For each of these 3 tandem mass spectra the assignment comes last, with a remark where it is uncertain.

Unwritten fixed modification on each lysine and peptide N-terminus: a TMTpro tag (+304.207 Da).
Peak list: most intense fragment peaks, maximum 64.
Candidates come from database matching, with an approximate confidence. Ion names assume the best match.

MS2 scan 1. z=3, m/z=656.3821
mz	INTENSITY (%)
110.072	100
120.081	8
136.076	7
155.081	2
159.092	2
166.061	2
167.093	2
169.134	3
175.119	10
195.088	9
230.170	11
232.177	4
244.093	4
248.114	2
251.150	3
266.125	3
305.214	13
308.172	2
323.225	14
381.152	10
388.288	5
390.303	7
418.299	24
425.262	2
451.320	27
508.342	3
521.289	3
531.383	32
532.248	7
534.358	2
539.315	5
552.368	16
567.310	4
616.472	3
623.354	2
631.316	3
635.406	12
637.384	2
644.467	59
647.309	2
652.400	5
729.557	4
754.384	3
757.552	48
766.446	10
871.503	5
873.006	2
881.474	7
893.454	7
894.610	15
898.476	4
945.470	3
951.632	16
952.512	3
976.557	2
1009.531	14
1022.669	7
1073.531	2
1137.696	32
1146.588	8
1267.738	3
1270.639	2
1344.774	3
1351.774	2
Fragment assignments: y1 +K 451.320 | y2 +T 552.368 | y5 +DMM(ox) 945.470 | y7 +GA 1073.531 | b1 +L 418.299 | b2 +L 531.383 | b3 +L 644.467 | b4 +L 757.552 | b5 +H 894.610 | b6 +G 951.632 | b7 +A 1022.669 | b8 +D 1137.696 | y2-H2O 534.358 | y3-CH4SO 635.406 | y4-CH4SO 766.446 | y5-CH4SO 881.474 | y6-CH4SO 952.512 | y7-CH4SO 1009.531 | y8-CH4SO 1146.588 | b10-CH4SO 1351.774 | a1 390.303 | a3 616.472 | a4 729.557 | int(HG-CO) 167.093 | int(HG) 195.088 | int(GAD) 244.093 | int(LH) 251.150 | int(HGA) 266.125 | int(LHG) 308.172 | int(HGAD) 381.152 | imm. H 110.072 | intact tag 305.214
First choice: LLLLHGADMM(ox)TK, probability 55%; or LLLLHGADM(ox)MTK, probability 40%
Positional isomers that this scan does not fully resolve.

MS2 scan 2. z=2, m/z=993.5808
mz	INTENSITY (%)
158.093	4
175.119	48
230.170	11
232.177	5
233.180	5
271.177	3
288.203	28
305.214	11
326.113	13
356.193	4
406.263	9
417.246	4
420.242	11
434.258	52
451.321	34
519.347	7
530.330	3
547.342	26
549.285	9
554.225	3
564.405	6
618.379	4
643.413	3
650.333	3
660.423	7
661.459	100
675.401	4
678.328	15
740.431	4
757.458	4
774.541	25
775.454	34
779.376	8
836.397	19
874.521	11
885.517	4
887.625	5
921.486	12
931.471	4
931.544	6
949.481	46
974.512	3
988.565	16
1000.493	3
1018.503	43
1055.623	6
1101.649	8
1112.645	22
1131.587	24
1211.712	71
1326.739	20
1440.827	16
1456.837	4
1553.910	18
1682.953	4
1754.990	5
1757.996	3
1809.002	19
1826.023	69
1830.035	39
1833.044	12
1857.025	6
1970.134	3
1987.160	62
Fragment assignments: y1 +R 175.119 | y2 +L 288.203 | y3 +E 417.246 | y4 +I 530.330 | y5 +L 643.413 | y6 +N 757.458 | y7 +Q 885.517 | y9 +GI 1055.623 | y10 +G 1112.645 | y11 +V 1211.712 | y12 +D 1326.739 | b1 +E 434.258 | b2 +I 547.342 | b3 +I 660.423 | b4 +D 775.454 | b5 +V 874.521 | b6 +G 931.544 | b7 +G 988.565 | b8 +I 1101.649 | b11 +QNL 1456.837 | y1-NH3 158.093 | y2-NH3 271.177 | y6-NH3 740.431 | a1 406.263 | a2 519.347 | int(IQN) 356.193 | intact tag 305.214
First choice: EIIDVGGIQNLIELR, probability 99%
Molecular formula: C82[13C]7H153N21[15N]2O27
Theoretical neutral mass: 1985.1482 Da
Precursor error: -0.6 ppm
Backbone bonds with an ion: 14 of 14
Residues the ladder does not order: none

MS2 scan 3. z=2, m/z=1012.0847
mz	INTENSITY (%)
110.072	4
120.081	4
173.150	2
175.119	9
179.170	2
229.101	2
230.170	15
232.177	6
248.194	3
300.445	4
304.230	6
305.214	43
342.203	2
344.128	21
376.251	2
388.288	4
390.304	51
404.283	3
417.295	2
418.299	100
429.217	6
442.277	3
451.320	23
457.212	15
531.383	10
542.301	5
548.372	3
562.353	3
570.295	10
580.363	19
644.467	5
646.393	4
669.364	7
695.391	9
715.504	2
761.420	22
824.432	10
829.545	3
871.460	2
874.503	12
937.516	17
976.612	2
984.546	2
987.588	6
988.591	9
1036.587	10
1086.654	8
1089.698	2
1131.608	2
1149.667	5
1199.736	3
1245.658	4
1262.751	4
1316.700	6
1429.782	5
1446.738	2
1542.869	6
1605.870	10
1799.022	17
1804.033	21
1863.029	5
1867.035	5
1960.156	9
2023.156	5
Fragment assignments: y1 +K 451.320 | y2 +E 580.363 | y3 +D 695.391 | y4 +E 824.432 | y5 +L 937.516 | y6 +V 1036.587 | y7 +L 1149.667 | y8 +L 1262.751 | y11 +PMD 1605.870 | b1 +L 418.299 | b3 +PM 646.393 | b4 +D 761.420 | b5 +L 874.503 | b6 +L 987.588 | b7 +V 1086.654 | b8 +L 1199.736 | y2-H2O 562.353 | a1 390.304 | p 2023.156 | int(PM) 229.101 | int(DLL) 342.203 | int(PMD) 344.128 | int(PMDL) 457.212 | int(PMDLL) 570.295 | int(PMDLLV) 669.364 | intact tag 305.214
First choice: LPMDLLVLEDEK, probability 99%
Molecular formula: C79[13C]14H157N15[15N]4O27S
Theoretical neutral mass: 2022.1568 Da
Precursor error: -1.0 ppm
Backbone bonds with an ion: 10 of 11
Residues the ladder does not order: P2-M3

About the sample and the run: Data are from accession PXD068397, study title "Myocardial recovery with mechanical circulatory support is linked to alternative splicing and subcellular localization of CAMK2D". The sample was taken from Homo sapiens. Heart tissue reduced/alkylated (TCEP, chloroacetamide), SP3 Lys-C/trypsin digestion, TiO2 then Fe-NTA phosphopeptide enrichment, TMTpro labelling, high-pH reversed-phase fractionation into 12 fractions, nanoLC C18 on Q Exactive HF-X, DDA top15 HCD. The protein sample was treated with trypsin for digestion. The mass spectrometer used for acquisition was Q Exactive HF-X. Note that fragments of known charge are reported as if singly charged.